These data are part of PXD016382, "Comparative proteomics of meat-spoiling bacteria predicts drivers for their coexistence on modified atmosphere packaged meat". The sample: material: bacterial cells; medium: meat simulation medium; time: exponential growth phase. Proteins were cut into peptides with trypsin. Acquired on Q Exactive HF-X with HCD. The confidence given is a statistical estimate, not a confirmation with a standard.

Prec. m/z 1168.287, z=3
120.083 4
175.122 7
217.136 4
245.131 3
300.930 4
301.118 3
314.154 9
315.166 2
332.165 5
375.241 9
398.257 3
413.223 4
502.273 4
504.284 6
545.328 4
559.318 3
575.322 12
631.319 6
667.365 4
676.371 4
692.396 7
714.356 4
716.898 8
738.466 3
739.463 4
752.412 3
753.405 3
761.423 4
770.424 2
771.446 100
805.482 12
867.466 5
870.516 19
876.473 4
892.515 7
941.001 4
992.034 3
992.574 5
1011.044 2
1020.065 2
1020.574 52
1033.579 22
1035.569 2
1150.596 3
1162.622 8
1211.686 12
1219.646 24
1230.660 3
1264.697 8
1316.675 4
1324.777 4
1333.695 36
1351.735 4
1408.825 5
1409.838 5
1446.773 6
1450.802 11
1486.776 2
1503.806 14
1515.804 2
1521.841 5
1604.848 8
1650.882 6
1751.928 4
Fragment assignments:
mz,ion
175.122,y_1+ +R
375.241,y_3+ +TV
504.284,y_4+ +E
575.322,y_5+ +A
771.446,y_7+ +PV
870.516,y_8+ +V
1033.579,y_9+ +Y
1162.622,y_10+ +E
1219.646,y_11+ +G
1333.695,y_12+ +N
1446.773,y_13+ +I
1503.806,y_14+ +G
1604.848,y_15+ +T
398.257,b_3+ +RIQ
545.328,b_4+ +F
692.396,b_5+ +F
805.482,b_6+ +L
892.515,b_7+ +S
1020.574,b_8+ +Q
559.318,b_9++ +P
1264.697,b_10+ +F
1351.735,b_11+ +S
676.371,b_11++
1450.802,b_12+ +V
1521.841,b_13+ +A
761.423,b_13++
1650.882,b_14+ +E
1751.928,b_15+ +T
876.473,b_15++
1316.675,y_12-NH3+
1486.776,y_14-NH3+
502.273,b_8-NH3++
667.365,b_11-H2O++
716.898,b_12-H2O++
752.412,b_13-H2O++
867.466,b_15-H2O++
941.001,b_16-H2O++
992.574,a_8+
217.136,PF-CO internal
245.131,PF internal
301.118,NGE internal
314.154,PFS-H2O internal
332.165,PFS internal
631.319,PFSVAE internal
120.083,imm(F)
Sequence: RIQFFLSQPFSVAETFTGINGEYVPVAETVR [99%]
Molecular formula: C162H244N40O47
Matched intensity: 87%
Backbone bonds with an ion: 26 of 30
Observed mass: 3501.839 Da